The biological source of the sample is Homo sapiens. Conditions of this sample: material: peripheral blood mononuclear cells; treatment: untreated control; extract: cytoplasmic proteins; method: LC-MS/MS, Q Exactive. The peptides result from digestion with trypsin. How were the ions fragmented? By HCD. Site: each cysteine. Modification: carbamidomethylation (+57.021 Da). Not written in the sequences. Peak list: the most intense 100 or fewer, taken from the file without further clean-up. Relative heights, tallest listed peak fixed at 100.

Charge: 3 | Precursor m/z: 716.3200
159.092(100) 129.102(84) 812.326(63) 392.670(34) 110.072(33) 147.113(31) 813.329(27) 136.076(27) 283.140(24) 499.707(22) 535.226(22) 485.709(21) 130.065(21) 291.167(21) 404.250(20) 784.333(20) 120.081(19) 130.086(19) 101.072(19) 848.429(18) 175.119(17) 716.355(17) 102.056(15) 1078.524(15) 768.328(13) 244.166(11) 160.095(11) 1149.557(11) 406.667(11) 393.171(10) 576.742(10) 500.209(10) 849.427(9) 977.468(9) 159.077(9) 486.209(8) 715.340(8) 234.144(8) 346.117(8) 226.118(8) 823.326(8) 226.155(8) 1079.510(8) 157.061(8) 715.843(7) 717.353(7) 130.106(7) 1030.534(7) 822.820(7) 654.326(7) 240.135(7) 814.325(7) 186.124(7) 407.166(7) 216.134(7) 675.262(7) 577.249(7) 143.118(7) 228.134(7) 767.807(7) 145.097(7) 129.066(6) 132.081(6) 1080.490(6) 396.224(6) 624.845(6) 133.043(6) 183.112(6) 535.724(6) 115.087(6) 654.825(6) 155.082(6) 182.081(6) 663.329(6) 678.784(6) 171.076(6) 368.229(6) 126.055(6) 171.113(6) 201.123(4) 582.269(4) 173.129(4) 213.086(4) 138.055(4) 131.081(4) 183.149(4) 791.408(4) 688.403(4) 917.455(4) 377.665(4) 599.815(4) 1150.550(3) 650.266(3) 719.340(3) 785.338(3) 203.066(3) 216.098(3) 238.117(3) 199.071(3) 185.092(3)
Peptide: SDSDRGGHWATEGCQVLGSK (confidence 90%)
Mods: only the fixed ones
Elemental formula: C87H135N29O33S
Share of listed intensity explained: 61%
Bond coverage: 13 of 19
Species: Homo sapiens
Precursor neutral mass: 2145.938 Da
Peak labels:
- imm. Q, 101.072
- imm. E, 102.056
- imm. H, 110.072
- y1-H2O, 129.102
- y1-NH3, 130.086
- y1-H2O iso1, 130.106
- imm. C(cam), 133.043
- internal-LG-CO, 143.118
- y1, 147.113
- imm. W, 159.092
- imm. W iso1, 160.095
- internal-LG, 171.113
- b2, 203.066
- y2-H2O, 216.134
- internal-QV, 228.134
- y2, 234.144
- y3, 291.167
- internal-GCQ, 346.117
- y4, 404.250
- b8++, 406.667
- b8++ iso1, 407.166
- b9++, 499.707
- b9++ iso1, 500.209
- b10++, 535.226
- b10++ iso1, 535.724
- b11-H2O++, 576.742
- b11-H2O++ iso1, 577.249
- b12++, 650.266
- b7, 675.262
- b13++, 678.784
- a8, 784.333
- a8 iso1, 785.338
- y7, 791.408
- b8, 812.326
- b8 iso1, 813.329
- b8 iso2, 814.325
- b15++, 822.820
- b15++ iso1, 823.326
- y8, 848.429
- y8 iso1, 849.427
- y9, 977.468
- y10, 1078.524
- y11, 1149.557